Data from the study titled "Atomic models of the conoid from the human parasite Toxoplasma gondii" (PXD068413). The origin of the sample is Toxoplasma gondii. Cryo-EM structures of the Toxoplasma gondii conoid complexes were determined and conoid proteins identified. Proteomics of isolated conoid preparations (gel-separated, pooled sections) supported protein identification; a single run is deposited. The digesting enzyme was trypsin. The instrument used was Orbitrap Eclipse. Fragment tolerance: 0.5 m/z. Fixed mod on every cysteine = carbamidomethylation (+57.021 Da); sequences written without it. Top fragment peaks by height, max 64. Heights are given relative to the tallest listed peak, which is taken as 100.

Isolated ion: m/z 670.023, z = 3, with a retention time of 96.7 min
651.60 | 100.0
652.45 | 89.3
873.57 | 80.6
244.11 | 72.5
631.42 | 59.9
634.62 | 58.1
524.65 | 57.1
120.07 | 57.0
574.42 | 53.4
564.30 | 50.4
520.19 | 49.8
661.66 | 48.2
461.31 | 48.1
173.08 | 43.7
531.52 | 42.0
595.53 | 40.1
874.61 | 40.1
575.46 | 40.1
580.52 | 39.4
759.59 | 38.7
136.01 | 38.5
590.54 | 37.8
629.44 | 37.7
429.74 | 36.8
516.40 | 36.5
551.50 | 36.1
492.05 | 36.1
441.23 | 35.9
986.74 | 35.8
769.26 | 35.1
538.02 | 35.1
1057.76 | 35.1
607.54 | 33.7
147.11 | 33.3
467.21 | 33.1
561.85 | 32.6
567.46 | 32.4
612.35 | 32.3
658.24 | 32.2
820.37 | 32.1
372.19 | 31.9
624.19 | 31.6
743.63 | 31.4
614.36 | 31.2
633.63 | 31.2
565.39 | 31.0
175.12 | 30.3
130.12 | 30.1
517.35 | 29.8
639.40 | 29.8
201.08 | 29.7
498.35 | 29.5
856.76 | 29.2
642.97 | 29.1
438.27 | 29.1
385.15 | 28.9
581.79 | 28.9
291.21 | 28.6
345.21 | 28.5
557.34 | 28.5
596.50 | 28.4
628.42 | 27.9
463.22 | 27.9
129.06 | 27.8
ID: DGALYVFGQAINGQLGLGSK - very strong, 99%
Modified residues: none
Molecular formula: C90H142N24O28
Theoretical neutral mass: 2007.0425 Da
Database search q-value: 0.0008
Protein match: Myosin H (TGME49_243250, A0A125YQD4)
Position in protein: 1319-1338
Assignments: y9 873.57; b3 244.11; Imm-F 120.07; y6 574.42; b5 520.19; y5 461.31; b2 173.08; y9 iso1 874.61; y8 759.59; Imm-Y 136.01; y10 986.74; y11 1057.76; y1 147.11; y3 291.21; y6-17 557.34; y1-18 129.06